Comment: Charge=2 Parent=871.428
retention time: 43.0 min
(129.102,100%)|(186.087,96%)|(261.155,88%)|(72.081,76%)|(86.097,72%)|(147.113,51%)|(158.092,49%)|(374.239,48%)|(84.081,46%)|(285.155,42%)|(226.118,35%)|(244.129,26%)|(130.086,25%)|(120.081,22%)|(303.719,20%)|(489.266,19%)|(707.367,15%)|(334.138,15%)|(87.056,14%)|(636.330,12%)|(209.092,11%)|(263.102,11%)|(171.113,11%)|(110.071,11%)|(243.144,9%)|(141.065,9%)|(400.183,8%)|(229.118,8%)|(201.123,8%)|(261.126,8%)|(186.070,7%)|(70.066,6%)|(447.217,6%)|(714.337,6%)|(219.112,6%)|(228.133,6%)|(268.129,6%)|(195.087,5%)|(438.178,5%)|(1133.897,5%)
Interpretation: NAVDNGHEVVAFDLNK
Certainty: high, 99%
Formula: C75H116N22O26
Monoisotopic mass: 1740.8431 Da
Explained intensity: 88%
Bond coverage: 9 of 15
Protein match: 6-phosphogluconate dehydrogenase (FTRO_0030920, A0A3F3H2I4)
Residues: 18-33
Organism: Fructobacillus tropaeoli
Stretches of unproven order: N1-A2, N5-V10
Peak labels: 72.081: V immonium | 84.081: K-NH3 immonium | 86.097: L/I immonium | 87.056: a1 | 110.071: H immonium | 120.081: F immonium | 129.102: y1-H2O | 130.086: y1-NH3 | 147.113: y1 | 158.092: a2 | 171.113: int AV | 186.087: b2 | 195.087: int GH | 201.123: int EV-CO | 219.112: int AF | 228.133: int LN | 229.118: int EV | 243.144: y2-H2O | 244.129: y2-NH3 | 261.155: y2 | 263.102: int FD | 268.129: b3-NH3 | 285.155: b3 | 334.138: int AFD | 374.239: y3 | 400.183: b4 | 489.266: y4 | 636.330: y5 | 707.367: y6

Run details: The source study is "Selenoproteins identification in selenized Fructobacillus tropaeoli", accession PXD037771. The sample was taken from Fructobacillus tropaeoli. Experimental condition: strain: CRL 2034; material: cell-free extract; medium: MRSf; time: 24 h growth; extract: size-exclusion chromatography selenium peak fraction, trypsin digest. The sample was digested using trypsin. For these measurements the instrument was Q Exactive HF and fragmentation was done by HCD.